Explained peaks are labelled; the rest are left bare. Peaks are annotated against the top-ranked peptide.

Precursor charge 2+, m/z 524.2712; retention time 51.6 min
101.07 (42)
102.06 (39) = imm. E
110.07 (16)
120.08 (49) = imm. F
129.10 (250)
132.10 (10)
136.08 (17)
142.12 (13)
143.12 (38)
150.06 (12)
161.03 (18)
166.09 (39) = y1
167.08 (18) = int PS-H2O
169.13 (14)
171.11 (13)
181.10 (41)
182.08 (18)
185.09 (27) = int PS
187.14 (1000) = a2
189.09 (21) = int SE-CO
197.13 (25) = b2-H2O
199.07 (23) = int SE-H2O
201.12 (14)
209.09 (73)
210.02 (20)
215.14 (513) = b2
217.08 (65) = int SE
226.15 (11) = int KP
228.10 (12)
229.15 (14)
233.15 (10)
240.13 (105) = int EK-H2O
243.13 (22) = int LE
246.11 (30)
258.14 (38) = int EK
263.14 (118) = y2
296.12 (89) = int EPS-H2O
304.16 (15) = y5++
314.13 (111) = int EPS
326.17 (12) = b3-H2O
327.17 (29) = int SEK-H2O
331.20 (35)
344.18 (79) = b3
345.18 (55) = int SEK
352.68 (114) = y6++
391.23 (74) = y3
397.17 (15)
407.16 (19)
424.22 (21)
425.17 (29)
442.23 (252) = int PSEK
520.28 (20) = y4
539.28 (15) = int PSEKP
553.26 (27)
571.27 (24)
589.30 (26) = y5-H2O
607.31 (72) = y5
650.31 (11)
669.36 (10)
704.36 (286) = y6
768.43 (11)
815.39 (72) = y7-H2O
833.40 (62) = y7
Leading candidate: TLEPSEKPF (prob. 0.99)
Molecular formula: C48H74N10O16; Monoisotopic mass: 1046.5284 Da; Precursor error: -0.6 ppm; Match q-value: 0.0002; Stretches of unproven order: T1-L2

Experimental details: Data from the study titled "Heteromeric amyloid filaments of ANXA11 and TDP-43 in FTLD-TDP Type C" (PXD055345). The sample was obtained from Homo sapiens. The digesting enzyme was chymotrypsin. Fragmentation by HCD; spectra measured on Q Exactive Plus.